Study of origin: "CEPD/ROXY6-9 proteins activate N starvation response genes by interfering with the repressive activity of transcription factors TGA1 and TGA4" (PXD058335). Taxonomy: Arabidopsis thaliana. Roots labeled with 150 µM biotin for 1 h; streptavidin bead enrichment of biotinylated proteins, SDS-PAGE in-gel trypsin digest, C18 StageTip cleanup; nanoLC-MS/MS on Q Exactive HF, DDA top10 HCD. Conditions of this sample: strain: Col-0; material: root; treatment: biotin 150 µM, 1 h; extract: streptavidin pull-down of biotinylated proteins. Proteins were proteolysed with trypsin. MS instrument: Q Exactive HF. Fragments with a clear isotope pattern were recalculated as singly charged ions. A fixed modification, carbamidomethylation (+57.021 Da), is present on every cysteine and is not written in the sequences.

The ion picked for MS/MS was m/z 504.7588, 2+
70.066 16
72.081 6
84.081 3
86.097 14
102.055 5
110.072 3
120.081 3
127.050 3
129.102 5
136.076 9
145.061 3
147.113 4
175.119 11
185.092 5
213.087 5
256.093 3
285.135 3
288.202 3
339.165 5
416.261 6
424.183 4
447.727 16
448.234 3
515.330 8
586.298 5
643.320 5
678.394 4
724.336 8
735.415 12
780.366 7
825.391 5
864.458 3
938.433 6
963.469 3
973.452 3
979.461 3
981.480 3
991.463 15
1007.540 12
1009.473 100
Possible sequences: {"GSEGYVQIR": "secure"}
Error: -0.6 ppm
Intensity explained: 27%
Bond coverage: 7 of 8
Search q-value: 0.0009
Neutral mass: 1007.503 Da
Order not fixed by the main ion series: G1-S2
Assignments: 72.081 [immonium V] | 86.097 [immonium L/I] | 102.055 [immonium E] | 127.050 [b2-H2O+] | 136.076 [immonium Y] | 145.061 [b2+] | 175.119 [y1+] | 256.093 [b3-H2O+] | 288.202 [y2+] | 416.261 [y3+] | 515.330 [y4+] | 678.394 [y5+] | 735.415 [y6+] | 864.458 [y7+]